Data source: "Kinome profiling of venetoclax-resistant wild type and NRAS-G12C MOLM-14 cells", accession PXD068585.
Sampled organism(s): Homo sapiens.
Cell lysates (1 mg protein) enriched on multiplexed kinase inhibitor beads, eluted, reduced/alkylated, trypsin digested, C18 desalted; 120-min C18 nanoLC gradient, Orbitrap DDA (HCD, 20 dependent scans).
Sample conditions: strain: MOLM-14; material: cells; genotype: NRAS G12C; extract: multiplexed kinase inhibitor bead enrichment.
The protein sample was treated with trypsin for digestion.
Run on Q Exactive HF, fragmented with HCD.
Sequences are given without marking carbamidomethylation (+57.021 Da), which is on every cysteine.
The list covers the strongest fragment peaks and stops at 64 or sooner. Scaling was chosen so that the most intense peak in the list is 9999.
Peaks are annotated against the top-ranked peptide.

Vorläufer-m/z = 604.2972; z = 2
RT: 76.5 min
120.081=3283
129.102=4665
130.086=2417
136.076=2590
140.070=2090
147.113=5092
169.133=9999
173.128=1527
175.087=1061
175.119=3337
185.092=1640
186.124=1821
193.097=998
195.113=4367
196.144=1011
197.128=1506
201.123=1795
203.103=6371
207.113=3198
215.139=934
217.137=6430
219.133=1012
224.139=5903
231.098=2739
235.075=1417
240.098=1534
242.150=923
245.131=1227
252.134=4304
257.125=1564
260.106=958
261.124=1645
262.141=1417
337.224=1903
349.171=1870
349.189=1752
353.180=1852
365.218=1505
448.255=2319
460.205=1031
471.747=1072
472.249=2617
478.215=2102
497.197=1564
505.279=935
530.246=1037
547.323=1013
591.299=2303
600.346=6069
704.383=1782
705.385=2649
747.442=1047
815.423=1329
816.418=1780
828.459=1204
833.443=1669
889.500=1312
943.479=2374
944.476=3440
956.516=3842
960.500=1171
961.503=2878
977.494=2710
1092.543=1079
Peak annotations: 147.113 (y1+), 349.189 (y2+), 448.255 (y3+), 547.323 (y4+), 747.442 (y6+), 977.494 (y8+), 231.098 (b2+), 129.102 (y1-H2O+), 130.086 (y1-NH3+), 365.218 (y6-H2O++), 203.103 (a2+)
ID: TEDDSLVVW(+15.99)K - fairly high, 90%
Modified residues: oxidation on W9
Bond coverage: 6 of 9
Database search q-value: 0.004
Measured neutral mass: 1206.580 Da